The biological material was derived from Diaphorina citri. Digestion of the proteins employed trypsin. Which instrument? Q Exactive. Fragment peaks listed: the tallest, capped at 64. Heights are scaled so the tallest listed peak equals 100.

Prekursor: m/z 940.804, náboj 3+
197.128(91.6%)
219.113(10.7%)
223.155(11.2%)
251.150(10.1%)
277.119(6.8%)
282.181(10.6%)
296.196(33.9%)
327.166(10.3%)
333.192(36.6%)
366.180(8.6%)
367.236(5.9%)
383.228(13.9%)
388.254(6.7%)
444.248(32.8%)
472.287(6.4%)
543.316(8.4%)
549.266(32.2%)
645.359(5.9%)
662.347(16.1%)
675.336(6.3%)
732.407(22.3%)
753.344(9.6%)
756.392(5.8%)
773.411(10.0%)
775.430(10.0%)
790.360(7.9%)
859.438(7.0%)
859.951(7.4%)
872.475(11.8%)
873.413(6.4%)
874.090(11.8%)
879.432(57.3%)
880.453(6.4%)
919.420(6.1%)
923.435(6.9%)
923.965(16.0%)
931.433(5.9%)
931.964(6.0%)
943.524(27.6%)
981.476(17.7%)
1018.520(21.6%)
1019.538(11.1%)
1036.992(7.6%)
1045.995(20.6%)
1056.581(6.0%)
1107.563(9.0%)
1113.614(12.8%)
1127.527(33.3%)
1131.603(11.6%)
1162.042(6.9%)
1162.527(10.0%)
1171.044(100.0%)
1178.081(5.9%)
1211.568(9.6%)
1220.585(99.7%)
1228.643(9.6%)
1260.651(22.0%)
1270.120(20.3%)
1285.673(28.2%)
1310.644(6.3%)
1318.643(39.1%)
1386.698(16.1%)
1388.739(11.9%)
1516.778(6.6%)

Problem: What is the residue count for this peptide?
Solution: It has 24 residues.

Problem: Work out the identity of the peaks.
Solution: y19(2+) (1171.044), y20(2+) (1220.585), internal PV (197.128), y22(3+) (879.432), y22(2+) (1318.643), y2 (333.192), internal PVV (296.196), y18(2+) (1127.527), y4 (549.266), y10 (1260.651), y8 (1018.520), y17(2+) (1045.995), y21(2+) (1270.120), y16(2+) (981.476), y5 (662.347), y15(2+) (923.965), internal PVVS (383.228), y11 (1388.739), y9 (1131.603), b3 (282.181), y6 (775.430), y19-NH3(2+) (1162.527), y20-H2O(2+) (1211.568), y17-H2O(2+) (1036.992), y14(2+) (859.438), y19-H2O(2+) (1162.042), internal PVVSYE (675.336)

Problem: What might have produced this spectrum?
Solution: AIPVVSYEDENSQKEINELLSEWK
Match confidence: 99%
Also possible: -